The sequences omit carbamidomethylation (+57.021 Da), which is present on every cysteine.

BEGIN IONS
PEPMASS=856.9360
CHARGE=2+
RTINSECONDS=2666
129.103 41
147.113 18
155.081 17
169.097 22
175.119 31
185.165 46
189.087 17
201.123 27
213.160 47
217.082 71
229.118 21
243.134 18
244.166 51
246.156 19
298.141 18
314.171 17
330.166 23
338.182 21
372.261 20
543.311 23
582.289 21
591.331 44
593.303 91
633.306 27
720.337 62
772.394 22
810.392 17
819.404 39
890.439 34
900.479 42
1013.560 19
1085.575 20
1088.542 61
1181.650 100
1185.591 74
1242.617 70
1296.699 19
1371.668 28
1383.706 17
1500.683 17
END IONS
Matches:
1. IVEEGPPTAVSPETMR	99%
PTMs: none
Monoisotopic mass: 1711.8451 Da
Mass error: +7.2 ppm
Cleavages seen: 10 of 15
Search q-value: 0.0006
Source protein: biotin carboxylase (PANT1444_LOCUS14223, A0A7S0HS30)
Residues: 75-90
Taxon: Phaeocystis antarctica
Measured neutral mass: 1711.857 Da
Ion assignments: [(175.119, "y1"), (633.306, "y5"), (720.337, "y6"), (819.404, "y7"), (890.439, "y8"), (1088.542, "y10"), (1185.591, "y11"), (593.303, "y11^2"), (1242.617, "y12"), (1371.668, "y13"), (1500.683, "y14"), (213.160, "b2"), (185.165, "a2"), (155.081, "int GP"), (201.123, "int VE-CO"), (229.118, "int VE")]
Likely interfering peptide: TDLSDPALNADLDKPK (2+), giving y1 147.113, b2 217.082, y2 244.166, b3 330.166, y3 372.261, y8 900.479, y9 1013.560, y11 1181.650, y13 1383.706

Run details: The origin of the sample is Phaeocystis antarctica. enzyme=trypsin. Instrument | Q Exactive.